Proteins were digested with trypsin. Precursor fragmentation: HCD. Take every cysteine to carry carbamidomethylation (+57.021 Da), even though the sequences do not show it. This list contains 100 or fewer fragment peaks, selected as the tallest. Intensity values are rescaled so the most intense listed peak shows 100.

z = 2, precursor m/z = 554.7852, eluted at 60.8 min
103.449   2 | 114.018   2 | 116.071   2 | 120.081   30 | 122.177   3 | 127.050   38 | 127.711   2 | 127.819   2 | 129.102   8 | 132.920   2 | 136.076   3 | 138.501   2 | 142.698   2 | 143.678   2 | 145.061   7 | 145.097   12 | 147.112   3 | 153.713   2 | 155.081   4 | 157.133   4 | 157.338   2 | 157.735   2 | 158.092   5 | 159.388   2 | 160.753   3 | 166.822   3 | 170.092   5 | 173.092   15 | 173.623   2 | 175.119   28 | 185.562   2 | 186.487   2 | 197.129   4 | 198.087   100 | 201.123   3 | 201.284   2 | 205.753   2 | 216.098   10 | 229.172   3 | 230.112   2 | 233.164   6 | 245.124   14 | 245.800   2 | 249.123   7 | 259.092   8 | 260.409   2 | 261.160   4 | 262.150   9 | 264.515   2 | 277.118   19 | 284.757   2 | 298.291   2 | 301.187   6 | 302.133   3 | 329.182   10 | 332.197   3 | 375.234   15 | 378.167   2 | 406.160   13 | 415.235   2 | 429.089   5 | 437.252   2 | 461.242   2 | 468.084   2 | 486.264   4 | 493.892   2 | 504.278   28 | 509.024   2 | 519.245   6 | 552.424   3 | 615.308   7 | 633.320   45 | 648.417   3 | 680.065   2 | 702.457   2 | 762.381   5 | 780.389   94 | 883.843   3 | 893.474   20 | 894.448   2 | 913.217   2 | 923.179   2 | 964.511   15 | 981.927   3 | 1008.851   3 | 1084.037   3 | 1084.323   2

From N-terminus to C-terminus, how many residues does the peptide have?
The peptide has 9 residues.

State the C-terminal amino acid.
Arginine [R].

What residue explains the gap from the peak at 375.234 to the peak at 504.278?
A gap of 129.044 fits glutamate (E), residue mass 129.043.

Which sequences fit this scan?
#1 (+43.01)-TALFEEISR: high, 99%

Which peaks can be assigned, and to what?
m/z 175.119: y1
m/z 262.150: y2
m/z 375.234: y3
m/z 504.278: y4
m/z 633.320: y5
m/z 780.389: y6
m/z 893.474: y7
m/z 964.511: y8
m/z 145.061: b1
m/z 216.098: b2
m/z 329.182: b3
m/z 158.092: y1-NH3
m/z 245.124: y2-NH3
m/z 486.264: y4-H2O
m/z 615.308: y5-H2O
m/z 762.381: y6-H2O
m/z 198.087: b2-H2O
m/z 301.187: a3
m/z 201.123: internal-IS
m/z 233.164: internal-LF-CO
m/z 249.123: internal-FE-CO
m/z 259.092: internal-EE
m/z 261.160: internal-LF
m/z 277.118: internal-FE
m/z 332.197: internal-ALF
m/z 406.160: internal-FEE
m/z 461.242: internal-ALFE
m/z 519.245: internal-LFEE
m/z 120.081: imm. F

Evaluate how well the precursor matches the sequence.
Compared with the calculated m/z (554.7853), the error amounts to -0.2 ppm.

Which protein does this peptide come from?
Structural maintenance of chromosomes protein 1A (SMC1A, Q14683), residues 152 to 160.

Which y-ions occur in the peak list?
y1, y2, y3, y4, y5, y6, y7 and y8.